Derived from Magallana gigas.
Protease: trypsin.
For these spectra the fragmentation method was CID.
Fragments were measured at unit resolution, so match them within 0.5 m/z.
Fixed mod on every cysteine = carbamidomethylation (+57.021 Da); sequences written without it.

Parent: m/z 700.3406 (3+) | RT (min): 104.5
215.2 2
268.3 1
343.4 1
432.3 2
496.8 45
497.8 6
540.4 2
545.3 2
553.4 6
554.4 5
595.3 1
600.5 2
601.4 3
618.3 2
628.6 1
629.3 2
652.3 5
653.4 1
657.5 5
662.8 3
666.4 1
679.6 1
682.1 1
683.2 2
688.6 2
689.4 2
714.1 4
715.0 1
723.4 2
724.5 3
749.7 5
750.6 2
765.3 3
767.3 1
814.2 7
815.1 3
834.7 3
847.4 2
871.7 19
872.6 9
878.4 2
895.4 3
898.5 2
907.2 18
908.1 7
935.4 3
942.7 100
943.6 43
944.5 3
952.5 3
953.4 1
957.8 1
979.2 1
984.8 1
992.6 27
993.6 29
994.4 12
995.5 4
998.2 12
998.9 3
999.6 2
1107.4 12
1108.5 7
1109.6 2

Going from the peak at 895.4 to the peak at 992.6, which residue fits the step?
The residue mass of proline (P) is 97.1, which matches the gap of 97.2.

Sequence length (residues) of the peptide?
It contains 19 residues.

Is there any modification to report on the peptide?
Modifications to report: none.

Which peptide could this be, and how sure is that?
TKPDYELFLPGDAGYGAER 99%

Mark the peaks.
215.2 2 ?
268.3 1 ?
343.4 1 ?
432.3 2 y_4
496.8 45 y_10++
497.8 6 ?
540.4 2 ?
545.3 2 ?
553.4 6 y_11++
554.4 5 ?
595.3 1 ?
600.5 2 ?
601.4 3 ?
618.3 2 ?
628.6 1 ?
629.3 2 ?
652.3 5 y_6
653.4 1 y_6 M+1
657.5 5 ?
662.8 3 ?
666.4 1 ?
679.6 1 ?
682.1 1 ?
683.2 2 ?
688.6 2 ?
689.4 2 ?
714.1 4 ?
715.0 1 ?
723.4 2 ?
724.5 3 b_13++
749.7 5 ?
750.6 2 ?
765.3 3 ?
767.3 1 ?
814.2 7 ?
815.1 3 ?
834.7 3 ?
847.4 2 ?
871.7 19 ?
872.6 9 ?
878.4 2 ?
895.4 3 y_9
898.5 2 b_17++
907.2 18 ?
908.1 7 ?
935.4 3 y_17++
942.7 100 ?
943.6 43 ?
944.5 3 ?
952.5 3 ?
953.4 1 ?
957.8 1 ?
979.2 1 ?
984.8 1 ?
992.6 27 y_10
993.6 29 ?
994.4 12 ?
995.5 4 ?
998.2 12 ?
998.9 3 ?
999.6 2 y_18++
1107.4 12 b_9
1108.5 7 b_9 M+1
1109.6 2 ?